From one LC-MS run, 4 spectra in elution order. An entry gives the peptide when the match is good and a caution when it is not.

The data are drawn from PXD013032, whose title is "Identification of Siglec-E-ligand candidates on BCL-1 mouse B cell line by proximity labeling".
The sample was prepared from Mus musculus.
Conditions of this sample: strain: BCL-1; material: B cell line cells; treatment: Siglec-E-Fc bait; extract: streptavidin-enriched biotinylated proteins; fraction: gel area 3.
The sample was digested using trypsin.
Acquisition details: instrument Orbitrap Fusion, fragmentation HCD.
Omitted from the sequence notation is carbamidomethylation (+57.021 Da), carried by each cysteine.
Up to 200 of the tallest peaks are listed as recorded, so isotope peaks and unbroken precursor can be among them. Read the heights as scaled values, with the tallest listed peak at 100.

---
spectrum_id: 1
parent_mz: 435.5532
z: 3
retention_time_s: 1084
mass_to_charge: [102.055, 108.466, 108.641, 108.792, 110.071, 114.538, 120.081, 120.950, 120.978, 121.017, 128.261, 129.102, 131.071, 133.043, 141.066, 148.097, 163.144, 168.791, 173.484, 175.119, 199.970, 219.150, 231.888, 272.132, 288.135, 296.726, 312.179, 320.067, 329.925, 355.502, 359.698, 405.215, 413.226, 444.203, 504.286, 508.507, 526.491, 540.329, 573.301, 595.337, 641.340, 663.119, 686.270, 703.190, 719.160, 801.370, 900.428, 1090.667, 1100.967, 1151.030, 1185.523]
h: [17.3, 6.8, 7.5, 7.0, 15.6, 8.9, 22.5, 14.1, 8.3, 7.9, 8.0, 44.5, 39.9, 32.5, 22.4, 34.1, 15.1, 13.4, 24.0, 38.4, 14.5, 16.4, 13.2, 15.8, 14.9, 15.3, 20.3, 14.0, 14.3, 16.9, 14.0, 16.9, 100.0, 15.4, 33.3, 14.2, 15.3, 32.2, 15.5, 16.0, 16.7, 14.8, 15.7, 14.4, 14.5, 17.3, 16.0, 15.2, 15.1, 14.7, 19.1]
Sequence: KEFVCT[+27.9949]VTHR, 0.85
Modified residues: formylation on T6 | Calculated mass: 1303.6343 Da | Precursor error: +2.7 ppm | Intensity explained: 33% | Order taken from the database: K1-F3, T6-V7
Annotated peaks:
102.055,Imm-E
110.071,Imm-H
120.081,Imm-F
133.043,Imm-C(cam)
175.119,y1
312.179,y2
405.215,b3
413.226,y3
504.286,b4
641.340,y5
801.370,y6

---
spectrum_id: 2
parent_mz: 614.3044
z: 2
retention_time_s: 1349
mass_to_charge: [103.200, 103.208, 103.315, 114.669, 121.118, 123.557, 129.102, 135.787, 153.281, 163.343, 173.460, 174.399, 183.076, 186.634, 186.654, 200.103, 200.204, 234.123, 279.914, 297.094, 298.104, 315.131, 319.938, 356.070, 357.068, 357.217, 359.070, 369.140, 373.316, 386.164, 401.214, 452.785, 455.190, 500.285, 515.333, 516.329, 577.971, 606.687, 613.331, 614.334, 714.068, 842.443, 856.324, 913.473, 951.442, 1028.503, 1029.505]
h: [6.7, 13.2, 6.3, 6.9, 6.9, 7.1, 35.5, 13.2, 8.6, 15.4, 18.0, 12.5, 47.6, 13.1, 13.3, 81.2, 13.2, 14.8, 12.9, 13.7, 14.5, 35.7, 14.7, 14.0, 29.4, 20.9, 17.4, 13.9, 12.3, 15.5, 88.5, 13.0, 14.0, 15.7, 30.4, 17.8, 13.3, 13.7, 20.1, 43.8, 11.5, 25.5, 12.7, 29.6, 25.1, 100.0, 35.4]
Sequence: AQDAS[+27.9949]LNVPER, 0.80
Annotated peaks:
183.076,b2-NH3
200.103,b2
298.104,b3-NH3
315.131,b3
369.140,b4-NH3
386.164,b4
401.214,y3
500.285,y4
842.443,y7
913.473,y8
1028.503,y9
1029.505,y9 iso1

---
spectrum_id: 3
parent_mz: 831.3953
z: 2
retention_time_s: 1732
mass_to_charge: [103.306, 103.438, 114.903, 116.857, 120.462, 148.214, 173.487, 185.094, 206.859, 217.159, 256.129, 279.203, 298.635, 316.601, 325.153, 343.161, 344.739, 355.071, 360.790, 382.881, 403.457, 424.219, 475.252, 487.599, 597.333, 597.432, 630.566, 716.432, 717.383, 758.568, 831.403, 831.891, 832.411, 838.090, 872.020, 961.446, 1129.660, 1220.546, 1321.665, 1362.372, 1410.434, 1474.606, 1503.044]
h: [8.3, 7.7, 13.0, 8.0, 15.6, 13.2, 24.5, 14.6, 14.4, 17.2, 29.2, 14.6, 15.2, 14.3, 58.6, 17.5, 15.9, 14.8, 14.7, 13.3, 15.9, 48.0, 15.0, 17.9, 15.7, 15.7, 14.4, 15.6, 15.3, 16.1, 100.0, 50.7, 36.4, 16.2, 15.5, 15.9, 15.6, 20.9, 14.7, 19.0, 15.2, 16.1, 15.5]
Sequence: [+27.9949]-GVASVCVEDWNNRK, 0.40
Annotated peaks:
185.094,b2
256.129,b3
325.153,b4-H2O
343.161,b4
424.219,b5-H2O
717.383,y5
961.446,y7
1220.546,y9

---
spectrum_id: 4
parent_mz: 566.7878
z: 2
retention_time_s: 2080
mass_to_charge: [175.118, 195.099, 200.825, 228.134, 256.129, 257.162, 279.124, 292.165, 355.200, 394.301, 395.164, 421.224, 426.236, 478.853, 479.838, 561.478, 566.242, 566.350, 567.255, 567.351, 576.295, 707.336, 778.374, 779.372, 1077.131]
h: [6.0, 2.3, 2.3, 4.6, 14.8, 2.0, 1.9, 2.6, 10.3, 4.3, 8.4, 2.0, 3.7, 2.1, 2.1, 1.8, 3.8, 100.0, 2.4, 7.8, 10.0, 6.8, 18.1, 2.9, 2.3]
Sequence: [+27.9949]-NLVAMGCLAR, 0.85
Modified residues: formylation on the N-terminus | Calculated mass: 1131.5529 Da | Precursor error: +7.2 ppm | Intensity explained: 34% | Order taken from the database: N1-L2, G6-A9
Annotated peaks:
175.118,y1
228.134,a2
256.129,b2
355.200,b3
426.236,b4
576.295,y5
707.336,y6
778.374,y7
779.372,y7 iso1